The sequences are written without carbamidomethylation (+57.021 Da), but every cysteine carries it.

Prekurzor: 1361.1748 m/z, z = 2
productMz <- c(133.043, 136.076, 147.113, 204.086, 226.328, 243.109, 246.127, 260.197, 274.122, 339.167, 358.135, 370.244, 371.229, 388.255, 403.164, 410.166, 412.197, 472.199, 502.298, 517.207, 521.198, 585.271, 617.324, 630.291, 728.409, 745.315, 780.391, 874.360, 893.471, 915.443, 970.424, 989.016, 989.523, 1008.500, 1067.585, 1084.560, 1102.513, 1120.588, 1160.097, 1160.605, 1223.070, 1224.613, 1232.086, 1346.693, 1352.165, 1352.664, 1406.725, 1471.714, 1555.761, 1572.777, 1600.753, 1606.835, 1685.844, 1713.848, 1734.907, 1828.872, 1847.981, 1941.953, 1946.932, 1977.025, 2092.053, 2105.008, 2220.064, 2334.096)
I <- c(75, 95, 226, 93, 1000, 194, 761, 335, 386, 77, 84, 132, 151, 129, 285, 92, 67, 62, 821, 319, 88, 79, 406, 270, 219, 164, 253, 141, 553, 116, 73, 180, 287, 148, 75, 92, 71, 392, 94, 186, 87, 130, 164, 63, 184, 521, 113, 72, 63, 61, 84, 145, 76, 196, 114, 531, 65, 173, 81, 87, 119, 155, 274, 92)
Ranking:
#1 CIENLDELQSLRELDLYDNQIK	0.99
Modifications: only the fixed ones
Chemical formula: C116H189N31O42S
Theoretical neutral mass: 2720.3327 Da
Measured neutral mass: 2720.335 Da
Labelled peaks:
a1	133.043
immonium Y	136.076
y1	147.113
internal NQ	243.109
a2	246.127
y2	260.197
b2	274.122
internal DNQ	358.135
y3-H2O	370.244
y3-NH3	371.229
y3	388.255
b3	403.164
y4	502.298
b4	517.207
internal YDNQ	521.198
y5	617.324
b5	630.291
b6	745.315
y6	780.391
b7	874.360
y7	893.471
b8-NH3	970.424
y16²⁺	989.016
y16²⁺ iso1	989.523
y8	1008.500
y19²⁺	1160.097
y19²⁺ iso1	1160.605
b20-NH3²⁺	1223.070
y20²⁺	1224.613
precursor-H2O²⁺	1352.165
precursor-NH3²⁺	1352.664
y11	1406.725
b12	1471.714
b13	1600.753
y13	1606.835
a14	1685.844
b14	1713.848
y14	1734.907
b15	1828.872
y15	1847.981
b16	1941.953
y16	1977.025
y17	2092.053
b17	2105.008
b18	2220.064
b19	2334.096

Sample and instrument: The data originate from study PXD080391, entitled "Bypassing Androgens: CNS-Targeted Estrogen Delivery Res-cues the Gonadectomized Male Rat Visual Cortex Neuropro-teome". Organism(s): Rattus norvegicus. Visual cortex homogenized in 8 M urea, reduced, alkylated, trypsin digested, C18 cleanup; nanoLC on PepMap Neo C18 with Orbitrap Exploris 480, positive mode, DDA (90 min gradient) and DIA (60 min, variable 8 m/z windows). Sample conditions: strain: Brown Norway; material: visual cortex. Enzyme: trypsin. The peptides were measured on Orbitrap Exploris 480.